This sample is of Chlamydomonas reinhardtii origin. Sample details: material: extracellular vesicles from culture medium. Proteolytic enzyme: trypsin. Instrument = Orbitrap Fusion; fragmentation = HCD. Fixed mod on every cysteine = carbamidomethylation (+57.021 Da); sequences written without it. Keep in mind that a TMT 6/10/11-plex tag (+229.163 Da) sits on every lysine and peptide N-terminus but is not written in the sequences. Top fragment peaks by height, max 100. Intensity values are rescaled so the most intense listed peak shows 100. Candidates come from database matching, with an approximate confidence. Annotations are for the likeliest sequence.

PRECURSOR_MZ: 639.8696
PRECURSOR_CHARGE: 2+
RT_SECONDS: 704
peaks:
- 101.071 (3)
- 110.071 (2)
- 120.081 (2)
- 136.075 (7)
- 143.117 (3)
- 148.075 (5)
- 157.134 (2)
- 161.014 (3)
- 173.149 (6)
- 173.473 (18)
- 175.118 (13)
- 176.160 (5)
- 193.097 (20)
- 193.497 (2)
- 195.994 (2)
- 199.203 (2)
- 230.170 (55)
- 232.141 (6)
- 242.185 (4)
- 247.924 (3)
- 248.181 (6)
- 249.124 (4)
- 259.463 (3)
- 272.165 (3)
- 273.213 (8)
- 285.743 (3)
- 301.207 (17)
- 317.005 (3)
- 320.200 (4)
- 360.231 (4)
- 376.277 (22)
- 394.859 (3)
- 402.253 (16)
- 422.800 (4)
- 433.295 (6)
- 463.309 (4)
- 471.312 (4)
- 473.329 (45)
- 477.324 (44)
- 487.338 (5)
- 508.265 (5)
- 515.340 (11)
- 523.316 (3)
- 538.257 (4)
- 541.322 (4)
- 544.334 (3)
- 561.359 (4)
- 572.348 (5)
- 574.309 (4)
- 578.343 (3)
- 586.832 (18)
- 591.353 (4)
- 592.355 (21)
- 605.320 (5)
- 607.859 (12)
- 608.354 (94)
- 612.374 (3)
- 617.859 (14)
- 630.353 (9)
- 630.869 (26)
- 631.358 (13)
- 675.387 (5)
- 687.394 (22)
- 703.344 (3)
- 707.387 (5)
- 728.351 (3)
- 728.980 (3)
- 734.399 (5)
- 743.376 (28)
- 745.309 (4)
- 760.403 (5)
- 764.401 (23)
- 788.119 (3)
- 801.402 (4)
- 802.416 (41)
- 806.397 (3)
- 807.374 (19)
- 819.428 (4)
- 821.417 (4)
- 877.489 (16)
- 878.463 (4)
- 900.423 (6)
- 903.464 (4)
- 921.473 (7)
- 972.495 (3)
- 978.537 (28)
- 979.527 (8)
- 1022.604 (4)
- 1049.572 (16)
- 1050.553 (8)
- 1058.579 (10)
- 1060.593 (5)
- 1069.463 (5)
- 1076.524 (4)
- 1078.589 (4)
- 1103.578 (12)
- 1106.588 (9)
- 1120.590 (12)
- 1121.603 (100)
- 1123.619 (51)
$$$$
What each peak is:
m/z 376.277: y1
m/z 477.324: y2
m/z 592.355: y3
m/z 707.387: y4
m/z 764.401: y5
m/z 877.489: y6
m/z 978.537: y7
m/z 301.207: b1
m/z 402.253: b2
m/z 515.340: b3
m/z 687.394: b5
m/z 802.416: b6
m/z 903.464: b7
m/z 273.213: a1
m/z 487.338: a3
m/z 630.869: precursor-H2O++
m/z 631.358: precursor-NH3++
m/z 230.170: cleaved tag
Top hit: ATLGDDTK
Confidence: high, 99%
Mods: only the fixed ones
Formula: C49[13C]8H97N11[15N]2O19
Calculated monoisotopic mass: 1277.7233 Da
Mass error: +1.1 ppm
Share of listed intensity explained: 33%
Bonds covered: 7 of 7
Protein match: PB1 domain-containing protein (CHLRE_10g430501v5, A0A2K3D9U2)
Protein positions: 201-208
Taxon: Chlamydomonas reinhardtii
Observed mass: 1277.725 Da